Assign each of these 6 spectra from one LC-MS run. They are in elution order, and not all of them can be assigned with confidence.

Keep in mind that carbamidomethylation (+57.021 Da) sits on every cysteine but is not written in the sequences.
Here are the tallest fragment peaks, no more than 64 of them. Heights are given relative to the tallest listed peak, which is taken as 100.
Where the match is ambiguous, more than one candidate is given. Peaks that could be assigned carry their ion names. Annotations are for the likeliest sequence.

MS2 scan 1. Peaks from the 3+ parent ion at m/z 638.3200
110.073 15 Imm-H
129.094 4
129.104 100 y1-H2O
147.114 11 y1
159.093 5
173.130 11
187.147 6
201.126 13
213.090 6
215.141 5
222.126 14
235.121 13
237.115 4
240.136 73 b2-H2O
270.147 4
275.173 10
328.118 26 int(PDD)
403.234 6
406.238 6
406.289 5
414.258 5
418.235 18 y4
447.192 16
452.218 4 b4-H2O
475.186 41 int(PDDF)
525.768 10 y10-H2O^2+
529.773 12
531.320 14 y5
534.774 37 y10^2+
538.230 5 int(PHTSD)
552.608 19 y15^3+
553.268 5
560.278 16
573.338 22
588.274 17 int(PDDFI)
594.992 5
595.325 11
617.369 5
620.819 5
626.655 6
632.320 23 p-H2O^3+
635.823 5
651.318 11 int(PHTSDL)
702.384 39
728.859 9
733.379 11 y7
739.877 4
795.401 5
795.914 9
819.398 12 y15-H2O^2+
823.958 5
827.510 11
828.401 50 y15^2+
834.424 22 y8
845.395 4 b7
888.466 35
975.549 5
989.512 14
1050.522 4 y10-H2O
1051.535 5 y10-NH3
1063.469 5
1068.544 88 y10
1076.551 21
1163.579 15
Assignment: EKPDDFIPHTSDLPSSK, 0.90
Modifications: none

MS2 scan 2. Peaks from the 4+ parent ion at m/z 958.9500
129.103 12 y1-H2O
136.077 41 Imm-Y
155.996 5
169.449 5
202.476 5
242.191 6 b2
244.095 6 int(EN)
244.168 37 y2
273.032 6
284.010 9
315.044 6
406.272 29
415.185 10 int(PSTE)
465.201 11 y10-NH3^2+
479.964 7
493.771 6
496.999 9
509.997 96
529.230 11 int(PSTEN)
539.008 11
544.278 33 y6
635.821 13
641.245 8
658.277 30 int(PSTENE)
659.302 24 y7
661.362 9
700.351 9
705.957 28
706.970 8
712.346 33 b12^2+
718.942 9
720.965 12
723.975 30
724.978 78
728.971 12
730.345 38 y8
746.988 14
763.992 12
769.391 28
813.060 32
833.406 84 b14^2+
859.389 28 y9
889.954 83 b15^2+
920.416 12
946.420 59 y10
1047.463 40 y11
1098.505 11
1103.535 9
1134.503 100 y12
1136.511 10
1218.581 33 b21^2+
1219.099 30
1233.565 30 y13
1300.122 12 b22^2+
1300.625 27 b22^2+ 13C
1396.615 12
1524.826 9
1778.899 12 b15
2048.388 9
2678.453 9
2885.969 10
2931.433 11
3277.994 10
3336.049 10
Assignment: IKQEVESHEEVDLELPSTENEYVSTSEADGGGEPK picked at isotope +1, 0.85; or IKQEVESHEEVDLELPSTEN[Deamidated]EYVSTSEADGGGEPK, 0.05
Modifications: none

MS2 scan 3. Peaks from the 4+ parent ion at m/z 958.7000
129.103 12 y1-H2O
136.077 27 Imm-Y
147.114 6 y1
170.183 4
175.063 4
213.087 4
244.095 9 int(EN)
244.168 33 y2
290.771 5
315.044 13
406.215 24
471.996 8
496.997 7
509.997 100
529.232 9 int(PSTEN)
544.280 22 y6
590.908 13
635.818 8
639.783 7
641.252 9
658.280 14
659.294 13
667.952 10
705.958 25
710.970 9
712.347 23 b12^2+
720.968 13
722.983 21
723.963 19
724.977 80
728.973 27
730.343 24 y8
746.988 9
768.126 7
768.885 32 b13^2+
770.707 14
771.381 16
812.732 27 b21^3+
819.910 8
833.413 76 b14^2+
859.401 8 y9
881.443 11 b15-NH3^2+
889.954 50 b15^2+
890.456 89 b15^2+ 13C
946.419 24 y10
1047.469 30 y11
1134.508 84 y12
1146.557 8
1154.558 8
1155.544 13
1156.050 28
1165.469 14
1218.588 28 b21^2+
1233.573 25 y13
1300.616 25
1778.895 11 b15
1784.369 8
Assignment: IKQEVESHEEVDLELPSTENEYVSTSEADGGGEPK, 0.90
Modifications: none

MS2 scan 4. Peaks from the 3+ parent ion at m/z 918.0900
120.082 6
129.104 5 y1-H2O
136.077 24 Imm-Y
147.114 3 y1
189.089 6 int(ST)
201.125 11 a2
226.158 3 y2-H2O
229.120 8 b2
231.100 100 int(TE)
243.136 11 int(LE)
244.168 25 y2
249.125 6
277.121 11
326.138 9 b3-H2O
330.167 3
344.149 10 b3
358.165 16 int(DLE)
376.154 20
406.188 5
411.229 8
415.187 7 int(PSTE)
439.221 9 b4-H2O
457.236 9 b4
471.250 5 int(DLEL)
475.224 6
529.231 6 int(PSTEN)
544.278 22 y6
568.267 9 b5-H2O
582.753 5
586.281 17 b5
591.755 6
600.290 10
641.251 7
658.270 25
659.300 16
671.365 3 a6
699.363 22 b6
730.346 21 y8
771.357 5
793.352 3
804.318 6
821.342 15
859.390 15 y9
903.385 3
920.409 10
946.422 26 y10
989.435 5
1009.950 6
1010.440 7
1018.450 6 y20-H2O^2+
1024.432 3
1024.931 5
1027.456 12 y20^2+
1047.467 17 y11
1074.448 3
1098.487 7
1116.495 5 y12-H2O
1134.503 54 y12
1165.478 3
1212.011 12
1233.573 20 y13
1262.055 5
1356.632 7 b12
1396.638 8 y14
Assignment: EVDLELPSTENEYVSTSEADGGGEPK, 0.99
Modifications: none

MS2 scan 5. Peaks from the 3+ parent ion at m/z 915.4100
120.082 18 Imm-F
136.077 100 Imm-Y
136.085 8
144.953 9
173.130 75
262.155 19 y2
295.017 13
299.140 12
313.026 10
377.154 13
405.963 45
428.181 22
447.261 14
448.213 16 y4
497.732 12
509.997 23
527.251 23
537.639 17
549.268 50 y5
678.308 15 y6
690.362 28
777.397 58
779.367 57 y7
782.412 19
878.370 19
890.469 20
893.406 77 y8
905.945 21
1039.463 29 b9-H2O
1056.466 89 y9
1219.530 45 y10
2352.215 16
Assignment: [Acetyl]-VWVEGLSEDGFTYYYNTETGESR, 0.90
Modifications: acetylation on the N-terminus

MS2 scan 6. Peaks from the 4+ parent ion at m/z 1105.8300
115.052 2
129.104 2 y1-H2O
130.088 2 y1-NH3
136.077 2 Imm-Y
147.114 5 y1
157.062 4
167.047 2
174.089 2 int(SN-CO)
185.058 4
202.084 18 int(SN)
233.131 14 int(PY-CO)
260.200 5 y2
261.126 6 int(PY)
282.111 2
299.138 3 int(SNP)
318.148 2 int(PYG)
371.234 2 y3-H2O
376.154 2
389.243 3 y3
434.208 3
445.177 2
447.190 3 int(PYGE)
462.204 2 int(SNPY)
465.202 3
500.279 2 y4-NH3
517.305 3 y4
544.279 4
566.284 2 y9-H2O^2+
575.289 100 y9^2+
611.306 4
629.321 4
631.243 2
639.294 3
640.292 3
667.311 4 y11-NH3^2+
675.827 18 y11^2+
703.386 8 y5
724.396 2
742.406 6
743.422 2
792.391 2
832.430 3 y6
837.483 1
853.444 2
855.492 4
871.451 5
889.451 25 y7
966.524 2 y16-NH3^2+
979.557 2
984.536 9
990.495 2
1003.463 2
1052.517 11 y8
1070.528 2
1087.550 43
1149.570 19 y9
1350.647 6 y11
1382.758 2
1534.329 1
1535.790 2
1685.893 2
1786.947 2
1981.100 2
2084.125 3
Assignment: PETQKEKSIQKQN[Deamidated]SLGSNEEKSKTLKKSNPYGEWQEIK, 0.20; or PETQKEKSIQKQNSLGSN[Deamidated]EEKSKTLKKSNPYGEWQEIK, 0.15; or PETQKEKSIQKQNSLGSNEEKSKTLKKSNPYGEWQEIK picked at isotope +1, 0.15; or PETQKEKSIQKQ[Deamidated]NSLGSNEEKSKTLKKSNPYGEWQEIK, 0.10

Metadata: The sample was taken from Homo sapiens. The data were collected using HCD fragmentation.